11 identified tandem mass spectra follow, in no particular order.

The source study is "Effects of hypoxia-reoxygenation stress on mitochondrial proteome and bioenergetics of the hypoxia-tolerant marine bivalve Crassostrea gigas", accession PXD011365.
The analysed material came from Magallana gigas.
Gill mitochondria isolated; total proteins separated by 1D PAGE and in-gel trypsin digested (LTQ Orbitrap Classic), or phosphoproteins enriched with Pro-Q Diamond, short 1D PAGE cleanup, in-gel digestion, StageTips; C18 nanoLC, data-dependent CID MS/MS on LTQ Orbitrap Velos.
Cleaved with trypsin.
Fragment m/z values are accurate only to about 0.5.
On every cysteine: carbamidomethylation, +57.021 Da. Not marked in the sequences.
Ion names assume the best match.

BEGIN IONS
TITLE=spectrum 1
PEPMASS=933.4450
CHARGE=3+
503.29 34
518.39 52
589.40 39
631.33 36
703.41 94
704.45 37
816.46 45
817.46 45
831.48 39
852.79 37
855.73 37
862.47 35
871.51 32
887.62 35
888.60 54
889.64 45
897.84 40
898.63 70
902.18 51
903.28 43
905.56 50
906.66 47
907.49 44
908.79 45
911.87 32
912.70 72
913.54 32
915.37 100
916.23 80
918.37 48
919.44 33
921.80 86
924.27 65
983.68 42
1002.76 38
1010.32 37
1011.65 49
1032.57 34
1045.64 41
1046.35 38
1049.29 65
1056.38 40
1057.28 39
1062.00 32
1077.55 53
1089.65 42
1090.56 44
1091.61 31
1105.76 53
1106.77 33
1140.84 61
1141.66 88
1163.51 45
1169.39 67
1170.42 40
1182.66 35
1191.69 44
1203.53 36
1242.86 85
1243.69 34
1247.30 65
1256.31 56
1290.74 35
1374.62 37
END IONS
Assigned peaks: 518.39 (y4) | 589.40 (y5) | 831.48 (y7) | 888.60 (y8) | 1182.66 (y10) | 918.37 (y16++) | 1077.55 (b10) | 631.33 (b12++) | 1374.62 (b13) | 1049.29 (b19++) | 1105.76 (b20++) | 1191.69 (b22++) | 1256.31 (b23++)
Best hit: LSDSCDNDGLLAILEM[Oxidation]FGELATELR
Est. probability: 90%
Elemental formula: C118H192N30O44S2; Backbone bonds with an ion: 12 of 24

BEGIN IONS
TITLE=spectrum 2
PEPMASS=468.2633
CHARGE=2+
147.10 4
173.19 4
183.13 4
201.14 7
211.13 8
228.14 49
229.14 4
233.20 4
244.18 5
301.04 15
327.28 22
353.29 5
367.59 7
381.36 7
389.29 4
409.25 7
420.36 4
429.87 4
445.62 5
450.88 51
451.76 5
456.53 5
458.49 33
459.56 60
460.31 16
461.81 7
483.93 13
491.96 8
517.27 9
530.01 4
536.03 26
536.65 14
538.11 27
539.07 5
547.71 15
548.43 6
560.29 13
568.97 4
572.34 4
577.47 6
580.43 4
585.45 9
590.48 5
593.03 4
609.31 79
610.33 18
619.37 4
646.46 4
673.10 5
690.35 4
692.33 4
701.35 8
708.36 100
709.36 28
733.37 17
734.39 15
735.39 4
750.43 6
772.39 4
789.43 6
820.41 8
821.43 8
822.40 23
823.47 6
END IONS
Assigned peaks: 147.10 (y1) | 409.25 (y3) | 609.31 (y5) | 708.36 (y6) | 822.40 (y7) | 228.14 (b2) | 327.28 (b3) | 789.43 (b7) | 211.13 (b2-NH3) | 772.39 (b7-NH3) | 459.56 (parent-H2O++) | 610.33 (y5 isotope) | 709.36 (y6 isotope) | 823.47 (y7 isotope)
Best hit: INVAEYVK
Est. probability: 99%
Elemental formula: C43H70N10O13; Backbone bonds with an ion: 5 of 7

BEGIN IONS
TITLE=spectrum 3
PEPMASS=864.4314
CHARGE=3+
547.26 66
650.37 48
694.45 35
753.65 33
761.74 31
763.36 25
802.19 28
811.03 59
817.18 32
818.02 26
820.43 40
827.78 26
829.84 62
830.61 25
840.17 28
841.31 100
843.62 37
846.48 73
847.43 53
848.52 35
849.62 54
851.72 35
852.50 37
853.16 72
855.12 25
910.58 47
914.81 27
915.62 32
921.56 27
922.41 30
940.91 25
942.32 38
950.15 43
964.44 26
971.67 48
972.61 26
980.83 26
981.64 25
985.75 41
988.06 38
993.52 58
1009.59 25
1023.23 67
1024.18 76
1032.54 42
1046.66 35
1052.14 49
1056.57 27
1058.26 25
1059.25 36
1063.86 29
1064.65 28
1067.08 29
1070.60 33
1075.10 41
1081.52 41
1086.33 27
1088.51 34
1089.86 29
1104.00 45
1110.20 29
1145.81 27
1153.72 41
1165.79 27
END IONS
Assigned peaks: 650.37 (y5) | 763.36 (y6) | 910.58 (y7) | 761.74 (y13++) | 811.03 (y14++) | 1081.52 (y19++) | 1145.81 (y20++) | 1070.60 (b10) | 1165.79 (b21++) | 802.19 (y14-H2O++) | 971.67 (b18++ or b9)
Best hit: TAEEAIQDIVNANLQAFIWDSSR
Est. probability: 90%
Elemental formula: C113H175N31O39; Backbone bonds with an ion: 8 of 22

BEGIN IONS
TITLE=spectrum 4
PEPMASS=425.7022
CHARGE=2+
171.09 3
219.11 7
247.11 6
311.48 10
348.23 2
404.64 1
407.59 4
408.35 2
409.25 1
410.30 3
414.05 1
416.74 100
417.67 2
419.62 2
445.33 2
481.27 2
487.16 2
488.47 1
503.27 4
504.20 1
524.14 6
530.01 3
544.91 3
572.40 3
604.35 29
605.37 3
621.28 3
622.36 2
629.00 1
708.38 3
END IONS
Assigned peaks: 503.27 (y5) | 604.35 (y6) | 247.11 (b2) | 348.23 (b3) | 219.11 (a2) | 416.74 (parent-H2O++) | 504.20 (y5 isotope) | 605.37 (y6 isotope)
Best hit: DMTADIGK
Est. probability: 90%
Elemental formula: C34H59N9O14S; Backbone bonds with an ion: 2 of 7

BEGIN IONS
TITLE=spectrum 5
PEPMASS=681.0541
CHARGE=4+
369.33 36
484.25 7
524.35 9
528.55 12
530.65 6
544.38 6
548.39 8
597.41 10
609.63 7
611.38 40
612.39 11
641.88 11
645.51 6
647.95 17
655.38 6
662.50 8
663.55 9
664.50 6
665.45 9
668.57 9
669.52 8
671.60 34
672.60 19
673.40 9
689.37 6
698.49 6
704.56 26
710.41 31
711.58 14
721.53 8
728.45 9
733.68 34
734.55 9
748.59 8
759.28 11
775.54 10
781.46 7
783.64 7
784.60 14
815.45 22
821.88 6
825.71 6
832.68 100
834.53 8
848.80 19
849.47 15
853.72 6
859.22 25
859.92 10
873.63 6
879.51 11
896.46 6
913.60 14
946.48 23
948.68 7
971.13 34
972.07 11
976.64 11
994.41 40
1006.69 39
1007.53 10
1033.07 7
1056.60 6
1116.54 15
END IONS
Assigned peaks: 524.35 (y4) | 611.38 (y5) | 710.41 (y6) | 784.60 (b13++) | 848.80 (b14++) | 971.13 (b16++) | 647.95 (b16+++) | 1006.69 (b17++) | 671.60 (b17+++) | 704.56 (b18+++) | 859.22 (b22+++) | 879.51 (y8-NH3) | 775.54 (b13-H2O++) | 733.68 (b19+++ or b12++) | 913.60 (b15++ or b8) | 612.39 (y5 isotope) | 711.58 (y6 isotope)
Best hit: NHGFDINDFKDYTEEDAVSEFTK
Est. probability: 99%
Elemental formula: C120H169N29O44; Backbone bonds with an ion: 7 of 22; Protein: Reticulocalbin-3 (CGI_10006552, K1PV71)

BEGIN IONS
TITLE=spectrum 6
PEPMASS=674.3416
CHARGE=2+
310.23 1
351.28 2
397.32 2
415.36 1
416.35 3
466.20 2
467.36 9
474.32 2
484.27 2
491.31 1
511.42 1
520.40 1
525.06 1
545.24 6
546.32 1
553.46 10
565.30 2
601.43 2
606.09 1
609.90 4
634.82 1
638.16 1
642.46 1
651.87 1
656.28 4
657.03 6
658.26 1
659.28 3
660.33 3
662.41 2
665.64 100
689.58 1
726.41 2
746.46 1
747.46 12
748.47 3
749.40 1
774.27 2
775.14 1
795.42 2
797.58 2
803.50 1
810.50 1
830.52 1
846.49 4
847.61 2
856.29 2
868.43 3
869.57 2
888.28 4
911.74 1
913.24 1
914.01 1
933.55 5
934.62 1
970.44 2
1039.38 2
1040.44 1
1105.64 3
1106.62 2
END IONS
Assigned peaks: 416.35 (y3) | 545.24 (y4) | 747.46 (y6) | 846.49 (y7) | 933.55 (y8) | 467.36 (y8++) | 1105.64 (y10) | 553.46 (y10++) | 609.90 (y11++) | 601.43 (b6) | 397.32 (b4-H2O) | 484.27 (b5-H2O) | 665.64 (parent-H2O++) | 546.32 (y4 isotope) | 748.47 (y6 isotope) | 847.61 (y7 isotope) | 934.62 (y8 isotope) | 1106.62 (y10 isotope)
Best hit: ELGDSVSDEKLR
Est. probability: 99%
Elemental formula: C55H94N16O23; Backbone bonds with an ion: 7 of 11

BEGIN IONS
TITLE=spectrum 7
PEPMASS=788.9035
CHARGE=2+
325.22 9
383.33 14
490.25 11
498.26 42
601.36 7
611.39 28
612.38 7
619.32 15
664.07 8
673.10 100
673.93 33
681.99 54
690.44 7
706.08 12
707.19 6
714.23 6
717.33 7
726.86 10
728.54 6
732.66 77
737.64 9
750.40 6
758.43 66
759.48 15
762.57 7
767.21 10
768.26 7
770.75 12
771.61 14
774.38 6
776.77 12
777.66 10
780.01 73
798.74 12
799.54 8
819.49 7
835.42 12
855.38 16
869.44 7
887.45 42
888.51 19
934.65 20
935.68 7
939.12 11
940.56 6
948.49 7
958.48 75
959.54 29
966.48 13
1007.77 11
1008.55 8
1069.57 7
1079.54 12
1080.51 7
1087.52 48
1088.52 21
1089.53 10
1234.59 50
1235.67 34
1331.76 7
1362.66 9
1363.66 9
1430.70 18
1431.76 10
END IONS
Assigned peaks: 383.33 (y3) | 498.26 (y4) | 611.39 (y5) | 758.43 (y6) | 887.45 (y7) | 958.48 (y8) | 1087.52 (y9) | 1234.59 (y10) | 1362.66 (y11) | 681.99 (y11++) | 732.66 (y12++) | 490.25 (b4) | 619.32 (b5) | 690.44 (b6) | 819.49 (b7) | 966.48 (b8) | 1079.54 (b9) | 1331.76 (b11) | 1430.70 (b12) | 869.44 (y7-H2O) | 940.56 (y8-H2O) | 1069.57 (y9-H2O) | 325.22 (b3-H2O) | 601.36 (b5-H2O) | 948.49 (b8-H2O) | 780.01 (parent-H2O++) | 612.38 (y5 isotope) | 759.48 (y6 isotope) | 888.51 (y7 isotope) | 959.54 (y8 isotope) | 1080.51 (b9 isotope) | 1088.52 (y9 isotope) | 1235.67 (y10 isotope) | 1363.66 (y11 isotope) | 1431.76 (b12 isotope)
Best hit: ITQFEAEFLDHVK
Est. probability: 99%
Elemental formula: C73H109N17O22; Backbone bonds with an ion: 12 of 12

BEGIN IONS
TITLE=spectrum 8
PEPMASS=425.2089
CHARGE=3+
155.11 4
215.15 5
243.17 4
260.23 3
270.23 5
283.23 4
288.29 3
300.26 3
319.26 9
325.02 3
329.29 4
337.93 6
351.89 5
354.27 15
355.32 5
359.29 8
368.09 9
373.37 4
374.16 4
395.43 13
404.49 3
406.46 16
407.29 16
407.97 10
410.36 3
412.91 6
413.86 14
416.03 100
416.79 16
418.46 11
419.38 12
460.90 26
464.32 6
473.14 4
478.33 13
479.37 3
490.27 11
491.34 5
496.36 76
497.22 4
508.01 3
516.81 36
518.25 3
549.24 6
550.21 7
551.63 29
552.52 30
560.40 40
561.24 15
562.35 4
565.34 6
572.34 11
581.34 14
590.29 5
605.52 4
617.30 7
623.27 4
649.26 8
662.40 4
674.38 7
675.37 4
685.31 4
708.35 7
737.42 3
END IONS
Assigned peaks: 319.26 (y3) | 418.46 (y4) | 565.34 (y5) | 351.89 (y6++) | 395.43 (y7++) | 460.90 (y8++) | 496.36 (y9++) | 560.40 (y10++) | 406.46 (y11+++) | 155.11 (b2) | 354.27 (b4) | 572.34 (b6) | 478.33 (b9++) | 419.38 (parent-H2O+++)
Best hit: GPQAMSHFVGSR
Est. probability: 99%
Elemental formula: C54H84N18O16S; Backbone bonds with an ion: 9 of 11; Protein: Small ribosomal subunit protein mS31 (A0A8W8JDX6)

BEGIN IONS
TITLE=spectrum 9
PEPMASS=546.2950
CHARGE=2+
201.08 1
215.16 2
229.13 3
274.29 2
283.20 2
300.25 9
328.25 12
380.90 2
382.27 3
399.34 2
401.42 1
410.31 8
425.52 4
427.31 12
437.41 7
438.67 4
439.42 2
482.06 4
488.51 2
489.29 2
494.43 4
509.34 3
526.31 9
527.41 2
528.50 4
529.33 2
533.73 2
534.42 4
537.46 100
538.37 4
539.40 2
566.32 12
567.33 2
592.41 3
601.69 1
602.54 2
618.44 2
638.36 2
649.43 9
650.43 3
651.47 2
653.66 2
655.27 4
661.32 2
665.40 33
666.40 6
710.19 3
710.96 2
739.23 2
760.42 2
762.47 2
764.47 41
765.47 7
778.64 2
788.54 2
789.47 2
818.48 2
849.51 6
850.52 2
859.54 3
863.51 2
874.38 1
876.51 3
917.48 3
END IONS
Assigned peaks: 274.29 (y2) | 437.41 (y3) | 566.32 (y4) | 665.40 (y5) | 764.47 (y6) | 863.51 (y7) | 229.13 (b3) | 328.25 (b4) | 427.31 (b5) | 526.31 (b6) | 818.48 (b8) | 917.48 (b9) | 410.31 (b5-NH3) | 509.34 (b6-NH3) | 638.36 (b7-NH3) | 300.25 (a4) | 537.46 (parent-H2O++) | 527.41 (b6 isotope) | 567.33 (y4 isotope) | 666.40 (y5 isotope) | 765.47 (y6 isotope)
Best hit: GGNVVVEYVR
Est. probability: 99%
Elemental formula: C48H78N14O15; Backbone bonds with an ion: 7 of 9

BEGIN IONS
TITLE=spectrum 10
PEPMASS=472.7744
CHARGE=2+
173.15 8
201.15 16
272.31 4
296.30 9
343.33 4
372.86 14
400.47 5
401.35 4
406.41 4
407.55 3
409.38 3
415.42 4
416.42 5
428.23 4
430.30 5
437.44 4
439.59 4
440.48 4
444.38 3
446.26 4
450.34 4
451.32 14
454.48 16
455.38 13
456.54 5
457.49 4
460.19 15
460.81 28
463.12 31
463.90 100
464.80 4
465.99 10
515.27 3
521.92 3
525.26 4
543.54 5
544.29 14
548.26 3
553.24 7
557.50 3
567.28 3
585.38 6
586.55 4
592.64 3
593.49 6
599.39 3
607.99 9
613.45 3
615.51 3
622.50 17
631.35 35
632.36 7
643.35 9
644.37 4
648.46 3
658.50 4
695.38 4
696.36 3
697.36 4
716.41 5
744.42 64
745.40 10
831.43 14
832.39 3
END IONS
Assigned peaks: 343.33 (y3) | 430.30 (y4) | 544.29 (y5) | 631.35 (y6) | 744.42 (y7) | 372.86 (y7++) | 831.43 (y8) | 201.15 (b2) | 515.27 (b5) | 296.30 (b3-H2O) | 585.38 (b6-NH3) | 173.15 (a2) | 463.90 (parent-H2O++) | 632.36 (y6 isotope) | 745.40 (y7 isotope) | 832.39 (y8 isotope)
Best hit: LSLSNSPVK
Est. probability: 99%
Elemental formula: C41H73N11O14; Backbone bonds with an ion: 6 of 8

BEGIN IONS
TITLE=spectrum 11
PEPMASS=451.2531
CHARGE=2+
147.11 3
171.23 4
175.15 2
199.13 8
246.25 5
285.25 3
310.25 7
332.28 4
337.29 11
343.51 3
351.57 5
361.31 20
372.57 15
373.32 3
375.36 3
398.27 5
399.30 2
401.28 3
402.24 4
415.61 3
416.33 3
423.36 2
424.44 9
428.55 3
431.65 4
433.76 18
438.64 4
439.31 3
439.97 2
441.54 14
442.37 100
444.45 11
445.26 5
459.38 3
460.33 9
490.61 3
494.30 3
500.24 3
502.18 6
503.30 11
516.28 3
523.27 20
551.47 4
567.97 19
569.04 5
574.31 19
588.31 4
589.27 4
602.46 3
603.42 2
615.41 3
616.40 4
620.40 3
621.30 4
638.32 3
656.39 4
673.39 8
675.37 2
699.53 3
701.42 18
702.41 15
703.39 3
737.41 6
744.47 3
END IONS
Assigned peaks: 147.11 (y1) | 246.25 (y2) | 361.31 (y3) | 460.33 (y4) | 574.31 (y5) | 673.39 (y6) | 337.29 (y6++) | 310.25 (b3-H2O) | 523.27 (b5-H2O) | 638.32 (b6-H2O) | 737.41 (b7-H2O) | 442.37 (parent-H2O++)
Best hit: EVVNVDVK
Est. probability: 99%
Elemental formula: C39H68N10O14; Backbone bonds with an ion: 6 of 7